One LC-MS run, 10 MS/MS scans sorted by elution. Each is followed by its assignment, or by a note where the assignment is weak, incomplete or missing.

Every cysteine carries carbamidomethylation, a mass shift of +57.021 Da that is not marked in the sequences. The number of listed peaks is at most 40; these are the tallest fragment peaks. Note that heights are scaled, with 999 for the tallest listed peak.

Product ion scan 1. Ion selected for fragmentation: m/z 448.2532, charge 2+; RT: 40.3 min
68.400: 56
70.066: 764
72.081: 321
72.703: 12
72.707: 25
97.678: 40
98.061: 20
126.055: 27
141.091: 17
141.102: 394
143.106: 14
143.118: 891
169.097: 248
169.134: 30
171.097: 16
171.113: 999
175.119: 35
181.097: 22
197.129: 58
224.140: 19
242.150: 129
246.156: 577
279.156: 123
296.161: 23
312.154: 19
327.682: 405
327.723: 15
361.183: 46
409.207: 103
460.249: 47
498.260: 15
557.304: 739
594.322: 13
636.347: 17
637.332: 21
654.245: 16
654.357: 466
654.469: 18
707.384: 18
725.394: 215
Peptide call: AVAPPVDAR, 0.99
Fragment matches: 70.066 -> imm(P), 72.081 -> imm(V), 141.102 -> int(AP-CO), 143.118 -> a2, 169.097 -> int(AP), 169.134 -> int(PV-CO), 171.113 -> b2, 175.119 -> y1, 197.129 -> int(PV), 224.140 -> b3-H2O, 242.150 -> b3, 246.156 -> y2, 279.156 -> y5^2, 312.154 -> int(PVD), 327.682 -> y6^2, 361.183 -> y3, 409.207 -> int(PPVD), 460.249 -> y4, 557.304 -> y5, 636.347 -> y6-H2O, 637.332 -> y6-NH3, 654.357 -> y6, 707.384 -> y7-H2O, 725.394 -> y7

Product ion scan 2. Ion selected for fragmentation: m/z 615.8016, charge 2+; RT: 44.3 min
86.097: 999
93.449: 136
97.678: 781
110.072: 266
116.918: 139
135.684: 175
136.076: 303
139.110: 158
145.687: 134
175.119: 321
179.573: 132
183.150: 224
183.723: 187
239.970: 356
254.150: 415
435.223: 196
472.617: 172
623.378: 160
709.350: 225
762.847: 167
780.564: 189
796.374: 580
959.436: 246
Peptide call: ASLYSSSTTASR, 0.90
Fragment matches: 86.097 -> imm(L/I), 136.076 -> imm(Y), 175.119 -> y1, 254.150 -> b3-H2O, 435.223 -> b4, 709.350 -> y7, 796.374 -> y8, 959.436 -> y9

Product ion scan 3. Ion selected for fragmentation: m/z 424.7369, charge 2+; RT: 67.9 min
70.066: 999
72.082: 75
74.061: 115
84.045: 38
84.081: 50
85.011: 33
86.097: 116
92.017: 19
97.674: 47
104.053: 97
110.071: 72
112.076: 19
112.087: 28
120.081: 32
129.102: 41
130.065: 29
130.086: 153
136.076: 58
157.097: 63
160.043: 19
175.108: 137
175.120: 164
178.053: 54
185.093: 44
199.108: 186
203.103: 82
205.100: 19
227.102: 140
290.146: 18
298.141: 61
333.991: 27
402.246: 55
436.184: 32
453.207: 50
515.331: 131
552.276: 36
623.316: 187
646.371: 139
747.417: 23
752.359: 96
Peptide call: TTMLNLR, 0.99
Fragment matches: 74.061 -> a1, 86.097 -> imm(L/I), 104.053 -> imm(M), 112.087 -> imm(R-NH3), 175.108 -> a2, 175.120 -> y1, 185.093 -> b2-H2O, 203.103 -> b2, 402.246 -> y3, 515.331 -> y4, 646.371 -> y5, 747.417 -> y6

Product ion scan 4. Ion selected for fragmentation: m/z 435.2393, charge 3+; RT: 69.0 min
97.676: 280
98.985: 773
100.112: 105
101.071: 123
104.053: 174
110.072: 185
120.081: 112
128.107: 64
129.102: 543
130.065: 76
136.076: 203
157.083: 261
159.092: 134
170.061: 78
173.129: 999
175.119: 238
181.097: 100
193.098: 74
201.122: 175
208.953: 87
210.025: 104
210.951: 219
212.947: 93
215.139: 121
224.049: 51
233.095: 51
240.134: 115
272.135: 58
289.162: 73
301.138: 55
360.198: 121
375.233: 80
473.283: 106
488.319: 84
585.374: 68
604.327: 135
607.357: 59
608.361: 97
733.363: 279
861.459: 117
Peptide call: TVLEKEMLANR, 0.99
Fragment matches: 104.053 -> imm(M), 173.129 -> a2, 175.119 -> y1, 201.122 -> b2, 272.135 -> y2-NH3, 289.162 -> y2, 360.198 -> y3, 473.283 -> y4, 604.327 -> y5, 733.363 -> y6, 861.459 -> y7

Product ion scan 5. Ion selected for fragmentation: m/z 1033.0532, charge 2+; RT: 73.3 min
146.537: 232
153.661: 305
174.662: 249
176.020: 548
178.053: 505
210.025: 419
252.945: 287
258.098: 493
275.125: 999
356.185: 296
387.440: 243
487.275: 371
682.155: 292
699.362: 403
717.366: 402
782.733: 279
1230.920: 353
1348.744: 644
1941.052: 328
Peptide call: HHVLTEPPKPVEWRDPK, 0.60
Fragment matches: 275.125 -> b2, 356.185 -> b3-H2O, 487.275 -> b4, 699.362 -> b6-H2O, 717.366 -> b6, 1348.744 -> y11

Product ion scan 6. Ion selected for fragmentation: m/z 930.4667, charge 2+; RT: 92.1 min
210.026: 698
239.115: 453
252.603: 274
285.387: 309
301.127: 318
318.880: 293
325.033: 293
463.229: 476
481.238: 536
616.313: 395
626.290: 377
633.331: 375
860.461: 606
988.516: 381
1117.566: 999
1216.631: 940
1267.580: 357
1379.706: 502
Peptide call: ELTHYVEQGAVSAAASAR, 0.90
Fragment matches: 239.115 -> int(TH), 463.229 -> b4-H2O, 481.238 -> b4, 616.313 -> y7-NH3, 626.290 -> b5-H2O, 633.331 -> y7, 860.461 -> y10, 988.516 -> y11, 1117.566 -> y12, 1216.631 -> y13, 1379.706 -> y14

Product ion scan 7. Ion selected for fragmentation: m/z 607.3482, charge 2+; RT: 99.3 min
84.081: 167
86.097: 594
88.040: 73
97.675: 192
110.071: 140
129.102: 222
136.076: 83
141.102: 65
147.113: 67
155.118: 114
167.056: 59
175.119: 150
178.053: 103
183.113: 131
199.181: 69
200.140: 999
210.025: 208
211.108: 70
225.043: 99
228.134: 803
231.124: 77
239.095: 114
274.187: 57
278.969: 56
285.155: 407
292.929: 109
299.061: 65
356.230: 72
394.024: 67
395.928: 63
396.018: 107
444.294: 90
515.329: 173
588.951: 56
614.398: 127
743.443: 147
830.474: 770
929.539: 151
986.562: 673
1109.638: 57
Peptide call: NLGVSEVAAVVR, 0.99
Fragment matches: 86.097 -> imm(L/I), 175.119 -> y1, 200.140 -> a2, 211.108 -> b2-NH3, 228.134 -> b2, 274.187 -> y2, 285.155 -> b3, 356.230 -> y3-NH3, 444.294 -> y4, 515.329 -> y5, 614.398 -> y6, 743.443 -> y7, 830.474 -> y8, 929.539 -> y9, 986.562 -> y10

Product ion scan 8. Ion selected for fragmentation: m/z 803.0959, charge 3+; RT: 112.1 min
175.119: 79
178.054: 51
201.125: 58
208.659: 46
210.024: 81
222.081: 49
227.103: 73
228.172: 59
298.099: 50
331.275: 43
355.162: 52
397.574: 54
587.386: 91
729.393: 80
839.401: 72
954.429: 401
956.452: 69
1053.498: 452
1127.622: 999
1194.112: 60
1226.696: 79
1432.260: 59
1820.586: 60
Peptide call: RPVQGEGDDVKVPEQWLTVVR, 0.90
Fragment matches: 175.119 -> y1, 201.125 -> int(TV), 227.103 -> int(PE), 228.172 -> int(VK), 355.162 -> int(PEQ), 587.386 -> y5, 839.401 -> b8, 954.429 -> b9, 1053.498 -> b10, 1127.622 -> y9, 1226.696 -> y10

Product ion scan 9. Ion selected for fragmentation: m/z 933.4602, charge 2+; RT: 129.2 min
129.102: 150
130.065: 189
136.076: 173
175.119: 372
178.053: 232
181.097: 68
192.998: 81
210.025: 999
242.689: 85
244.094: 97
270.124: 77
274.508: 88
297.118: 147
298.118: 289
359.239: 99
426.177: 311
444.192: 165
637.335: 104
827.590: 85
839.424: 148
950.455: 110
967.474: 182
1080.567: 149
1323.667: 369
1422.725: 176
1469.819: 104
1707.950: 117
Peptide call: EWQVDQLQTTYDAIR, 0.99
Fragment matches: 136.076 -> imm(Y), 175.119 -> y1, 244.094 -> int(DQ), 298.118 -> b2-H2O, 359.239 -> y3, 426.177 -> b3-H2O, 444.192 -> b3, 637.335 -> y5, 839.424 -> y7, 950.455 -> y8-NH3, 967.474 -> y8, 1080.567 -> y9, 1323.667 -> y11, 1422.725 -> y12

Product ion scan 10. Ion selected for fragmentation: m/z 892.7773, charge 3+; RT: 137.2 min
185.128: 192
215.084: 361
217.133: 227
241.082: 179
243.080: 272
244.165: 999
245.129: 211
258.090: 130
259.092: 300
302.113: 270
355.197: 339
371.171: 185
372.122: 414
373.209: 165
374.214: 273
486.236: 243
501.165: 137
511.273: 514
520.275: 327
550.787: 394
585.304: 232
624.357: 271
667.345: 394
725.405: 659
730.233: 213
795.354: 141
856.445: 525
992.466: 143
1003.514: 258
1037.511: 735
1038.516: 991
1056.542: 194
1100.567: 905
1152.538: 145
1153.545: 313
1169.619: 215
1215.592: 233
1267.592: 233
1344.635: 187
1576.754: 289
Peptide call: ALWDVIDKDLYEDPFMTIHQAR, 0.99
Fragment matches: 185.128 -> b2, 217.133 -> int(PF-CO), 245.129 -> int(PF), 302.113 -> int(WD), 374.214 -> y3, 486.236 -> b4, 511.273 -> y4, 550.787 -> y9^2, 585.304 -> b5, 624.357 -> y5, 725.405 -> y6, 856.445 -> y7, 1003.514 -> y8, 1037.511 -> y17-H2O^2, 1038.516 -> b9-H2O, 1056.542 -> b9, 1100.567 -> y9, 1169.619 -> b10, 1215.592 -> y10, 1344.635 -> y11, 1576.754 -> b13
Further peaks fit a co-eluting peptide: CVEENDPCLFFEPK, charge 2, m/z 892.39; its peaks: 244.165 -> y2, 373.209 -> y3, 520.275 -> y4, 667.345 -> y5, 1152.538 -> y9

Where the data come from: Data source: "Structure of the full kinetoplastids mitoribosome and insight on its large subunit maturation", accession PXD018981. Organisms in this study: Leishmania tarentolae and Trypanosoma cruzi cruzi. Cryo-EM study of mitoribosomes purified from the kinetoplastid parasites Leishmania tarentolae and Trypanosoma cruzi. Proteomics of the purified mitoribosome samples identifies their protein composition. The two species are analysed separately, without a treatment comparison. Cleavage enzyme: trypsin. Which instrument and fragmentation? Q Exactive and HCD.